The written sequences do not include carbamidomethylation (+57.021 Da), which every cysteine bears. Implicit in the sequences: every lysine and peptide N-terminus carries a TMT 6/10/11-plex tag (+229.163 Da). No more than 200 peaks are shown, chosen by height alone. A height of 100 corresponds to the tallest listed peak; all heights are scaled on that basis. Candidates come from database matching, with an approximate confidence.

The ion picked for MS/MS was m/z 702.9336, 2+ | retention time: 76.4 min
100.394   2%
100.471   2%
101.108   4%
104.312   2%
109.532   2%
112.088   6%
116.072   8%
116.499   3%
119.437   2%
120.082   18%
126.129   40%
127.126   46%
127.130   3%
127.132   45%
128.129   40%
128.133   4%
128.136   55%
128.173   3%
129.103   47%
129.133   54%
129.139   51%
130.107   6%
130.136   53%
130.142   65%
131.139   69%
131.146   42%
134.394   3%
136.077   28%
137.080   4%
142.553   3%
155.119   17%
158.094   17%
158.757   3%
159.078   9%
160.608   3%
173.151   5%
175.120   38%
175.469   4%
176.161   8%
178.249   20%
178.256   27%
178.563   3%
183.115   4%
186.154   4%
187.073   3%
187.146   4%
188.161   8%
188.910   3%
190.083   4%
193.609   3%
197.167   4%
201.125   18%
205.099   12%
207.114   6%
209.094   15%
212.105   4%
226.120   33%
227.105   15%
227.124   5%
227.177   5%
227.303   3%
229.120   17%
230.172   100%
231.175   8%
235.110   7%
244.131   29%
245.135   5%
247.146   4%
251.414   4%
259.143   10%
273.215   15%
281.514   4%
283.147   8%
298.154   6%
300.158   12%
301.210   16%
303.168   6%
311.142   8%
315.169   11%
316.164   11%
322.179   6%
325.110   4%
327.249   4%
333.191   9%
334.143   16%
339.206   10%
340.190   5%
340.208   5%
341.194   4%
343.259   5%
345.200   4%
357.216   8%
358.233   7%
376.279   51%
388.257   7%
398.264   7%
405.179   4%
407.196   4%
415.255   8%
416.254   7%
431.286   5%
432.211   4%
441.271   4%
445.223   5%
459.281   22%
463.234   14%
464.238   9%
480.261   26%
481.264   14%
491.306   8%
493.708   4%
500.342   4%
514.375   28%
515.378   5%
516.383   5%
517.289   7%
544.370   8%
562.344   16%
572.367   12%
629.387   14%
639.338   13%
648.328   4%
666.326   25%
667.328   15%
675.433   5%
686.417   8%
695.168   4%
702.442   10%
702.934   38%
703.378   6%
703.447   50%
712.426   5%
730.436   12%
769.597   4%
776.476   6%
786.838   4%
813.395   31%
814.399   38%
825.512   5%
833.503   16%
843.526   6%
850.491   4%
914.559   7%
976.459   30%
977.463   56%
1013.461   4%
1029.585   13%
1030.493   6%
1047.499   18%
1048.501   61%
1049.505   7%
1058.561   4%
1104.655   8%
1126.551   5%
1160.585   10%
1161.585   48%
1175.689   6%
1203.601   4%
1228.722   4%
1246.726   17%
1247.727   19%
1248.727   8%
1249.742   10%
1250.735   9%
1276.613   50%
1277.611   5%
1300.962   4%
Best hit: AGTIGTIADK (very high, 99%)
Mods: only the fixed ones | Formula: C56[13C]8H111N13[15N]2O19 | Precursor error: +9.7 ppm | Intensity explained: 41% | Backbone bonds with an ion: 9 of 9 | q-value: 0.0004 | Source protein: DNA polymerase III PolC-type (polC, B8FYI4) | Species: Desulfitobacterium hafniense | Observed mass: 1403.853 Da
Explained peaks:
y1 +K 376.279
y2 +D 491.306
y3 +A 562.344
y4 +I 675.433
y5 +T 776.476
y6 +G 833.503
y9 +GTI 1104.655
b1 +A 301.210
b2 +G 358.233
b3 +T 459.281
b4 +I 572.367
b5 +G 629.387
b6 +T 730.436
b7 +I 843.526
b8 +A 914.559
b9 +D 1029.585
b3-18 441.271
b6-18 712.426
b7-18 825.512
a1 273.215
a3 431.286
a4 544.370
a6 702.442
precursor^2 702.934
intact tag 230.172
reporter 126.129
reporter 127.126
reporter 127.130
reporter 127.132
reporter 128.129
reporter 128.133
reporter 128.136
reporter 129.133
reporter 129.139
reporter 130.136
reporter 130.142
reporter 131.139
reporter 131.146
intact tag iso1 231.175

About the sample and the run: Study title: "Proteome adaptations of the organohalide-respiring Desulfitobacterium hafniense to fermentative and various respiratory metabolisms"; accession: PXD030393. Taxonomy: Desulfitobacterium hafniense DCB-2. Proteins were proteolysed with trypsin. Tandem mass spectra were obtained on Orbitrap Fusion Lumos by means of HCD fragmentation.